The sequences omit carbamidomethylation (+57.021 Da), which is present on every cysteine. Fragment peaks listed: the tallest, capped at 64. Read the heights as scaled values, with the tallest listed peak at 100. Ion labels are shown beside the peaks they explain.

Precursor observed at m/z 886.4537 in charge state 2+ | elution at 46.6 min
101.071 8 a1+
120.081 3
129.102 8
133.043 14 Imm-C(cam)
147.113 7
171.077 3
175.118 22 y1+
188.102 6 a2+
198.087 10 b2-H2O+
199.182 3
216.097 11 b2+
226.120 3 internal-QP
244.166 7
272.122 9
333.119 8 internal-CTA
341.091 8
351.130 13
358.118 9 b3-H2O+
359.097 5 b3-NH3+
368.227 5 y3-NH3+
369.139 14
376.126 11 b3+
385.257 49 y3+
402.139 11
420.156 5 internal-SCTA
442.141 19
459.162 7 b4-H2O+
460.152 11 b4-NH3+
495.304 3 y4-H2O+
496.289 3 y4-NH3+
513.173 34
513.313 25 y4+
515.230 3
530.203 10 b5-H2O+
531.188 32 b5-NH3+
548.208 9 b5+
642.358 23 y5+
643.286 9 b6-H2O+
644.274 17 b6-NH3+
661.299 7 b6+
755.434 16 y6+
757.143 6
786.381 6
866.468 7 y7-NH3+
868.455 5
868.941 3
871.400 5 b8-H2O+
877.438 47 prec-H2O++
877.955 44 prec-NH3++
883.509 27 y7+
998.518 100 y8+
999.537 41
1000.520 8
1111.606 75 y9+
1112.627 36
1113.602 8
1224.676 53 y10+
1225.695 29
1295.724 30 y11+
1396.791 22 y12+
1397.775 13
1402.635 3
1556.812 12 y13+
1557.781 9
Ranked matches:
* QSCTALIDQLEQPIR, probability 99%
Modifications: only the fixed ones
Molecular formula: C74H126N22O26S
Theoretical neutral mass: 1770.8934 Da
Error: -0.3 ppm
Share of listed intensity explained: 71%
Backbone bonds with an ion: 12 of 14
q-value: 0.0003
Protein: Succinate dehydrogenase iron-sulfur subunit (sdhB, P08066)
Protein's organism: Bacillus subtilis

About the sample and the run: Sample organism: Bacillus subtilis. Sample details: strain: NCIB3610. Digestion of the proteins employed trypsin. The experiment used Q Exactive as its mass spectrometer.